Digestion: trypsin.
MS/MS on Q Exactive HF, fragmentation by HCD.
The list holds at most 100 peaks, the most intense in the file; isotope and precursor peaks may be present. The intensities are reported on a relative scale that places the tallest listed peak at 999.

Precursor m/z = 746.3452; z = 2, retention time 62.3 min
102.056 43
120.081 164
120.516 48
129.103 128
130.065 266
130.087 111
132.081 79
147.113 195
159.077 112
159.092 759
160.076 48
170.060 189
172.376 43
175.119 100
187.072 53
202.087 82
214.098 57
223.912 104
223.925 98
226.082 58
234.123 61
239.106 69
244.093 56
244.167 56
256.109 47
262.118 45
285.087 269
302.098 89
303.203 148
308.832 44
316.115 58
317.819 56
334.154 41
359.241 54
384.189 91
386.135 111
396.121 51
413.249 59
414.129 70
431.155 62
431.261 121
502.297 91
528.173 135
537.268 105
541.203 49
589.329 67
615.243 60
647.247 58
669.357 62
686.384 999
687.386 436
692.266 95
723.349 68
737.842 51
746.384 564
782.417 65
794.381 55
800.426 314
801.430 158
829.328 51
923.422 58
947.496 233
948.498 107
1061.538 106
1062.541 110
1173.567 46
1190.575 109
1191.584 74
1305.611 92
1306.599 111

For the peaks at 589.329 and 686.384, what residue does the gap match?
The separation is 97.055, consistent with proline (P) at residue mass 97.053.

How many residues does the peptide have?
13 residues.

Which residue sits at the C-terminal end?
Lysine, i.e. K.

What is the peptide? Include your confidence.
#1 WDENFNPSAQGVK (0.99)

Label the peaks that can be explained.
| m/z | ion |
|---|---|
| 102.056 | Imm-E |
| 120.081 | Imm-F |
| 129.103 | y1-H2O |
| 130.087 | y1-NH3 |
| 147.113 | y1 |
| 159.077 | internal SA |
| 159.092 | Imm-W |
| 226.082 | internal EN-H2O |
| 234.123 | internal NF-CO |
| 244.093 | internal EN |
| 262.118 | internal NF |
| 303.203 | y3 |
| 384.189 | internal PSAQ |
| 413.249 | y4-H2O |
| 431.155 | b3 |
| 431.261 | y4 |
| 502.297 | y5 |
| 528.173 | b4-NH3 |
| 589.329 | y6 |
| 669.357 | y7-NH3 |
| 686.384 | y7 |
| 687.386 | y7 13C |
| 692.266 | b5 |
| 737.842 | p-NH3++ |
| 782.417 | y8-H2O |
| 800.426 | y8 |
| 801.430 | y8 13C |
| 947.496 | y9 |
| 948.498 | y9 13C |
| 1061.538 | y10 |
| 1062.541 | y10 13C |
| 1173.567 | y11-NH3 |
| 1190.575 | y11 |
| 1191.584 | y11 13C |
| 1305.611 | y12 |

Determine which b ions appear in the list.
b3 and b5.

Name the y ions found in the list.
y1, y3, y4, y5, y6, y7, y8, y9, y10, y11 and y12.

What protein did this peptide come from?
Protein LIKE EARLY STARVATION, chloroplastic (LESV, Q5EAH9, Arabidopsis thaliana), residues 488 to 500 (shared; other genes: 3).